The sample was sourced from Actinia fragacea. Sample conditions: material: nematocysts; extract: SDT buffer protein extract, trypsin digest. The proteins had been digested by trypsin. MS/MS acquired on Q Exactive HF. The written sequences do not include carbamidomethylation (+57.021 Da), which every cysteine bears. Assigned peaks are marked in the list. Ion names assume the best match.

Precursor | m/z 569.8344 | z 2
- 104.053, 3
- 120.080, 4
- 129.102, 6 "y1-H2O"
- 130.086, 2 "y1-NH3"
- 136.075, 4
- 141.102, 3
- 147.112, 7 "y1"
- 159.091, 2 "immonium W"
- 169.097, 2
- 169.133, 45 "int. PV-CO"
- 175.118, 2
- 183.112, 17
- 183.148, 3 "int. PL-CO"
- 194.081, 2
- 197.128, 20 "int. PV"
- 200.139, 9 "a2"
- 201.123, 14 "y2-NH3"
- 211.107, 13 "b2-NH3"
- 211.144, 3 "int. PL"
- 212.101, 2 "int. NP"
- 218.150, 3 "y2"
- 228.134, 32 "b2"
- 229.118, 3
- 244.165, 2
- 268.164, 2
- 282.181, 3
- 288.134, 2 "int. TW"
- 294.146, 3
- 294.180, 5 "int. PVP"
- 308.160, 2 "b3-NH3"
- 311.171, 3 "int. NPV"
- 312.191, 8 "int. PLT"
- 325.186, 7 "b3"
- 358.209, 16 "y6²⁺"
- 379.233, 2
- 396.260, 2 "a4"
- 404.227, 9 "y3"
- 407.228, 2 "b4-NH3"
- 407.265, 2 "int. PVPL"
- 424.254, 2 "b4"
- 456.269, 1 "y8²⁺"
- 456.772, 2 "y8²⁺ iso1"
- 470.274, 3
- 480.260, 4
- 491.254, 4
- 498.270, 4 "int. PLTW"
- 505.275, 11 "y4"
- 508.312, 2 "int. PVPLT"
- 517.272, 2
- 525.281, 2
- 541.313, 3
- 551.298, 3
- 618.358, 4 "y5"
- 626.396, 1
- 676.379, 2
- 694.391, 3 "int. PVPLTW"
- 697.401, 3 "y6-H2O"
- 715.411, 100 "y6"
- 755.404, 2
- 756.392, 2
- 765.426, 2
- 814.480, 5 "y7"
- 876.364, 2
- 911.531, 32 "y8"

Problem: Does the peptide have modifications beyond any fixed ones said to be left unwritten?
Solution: Modifications to report: none.

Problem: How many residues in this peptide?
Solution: The peptide is 10 residues long.

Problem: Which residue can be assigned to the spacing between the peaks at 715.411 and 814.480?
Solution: A gap of 99.069 fits valine (V), residue mass 99.068.

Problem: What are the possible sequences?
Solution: LNPVPLTWAK [confident]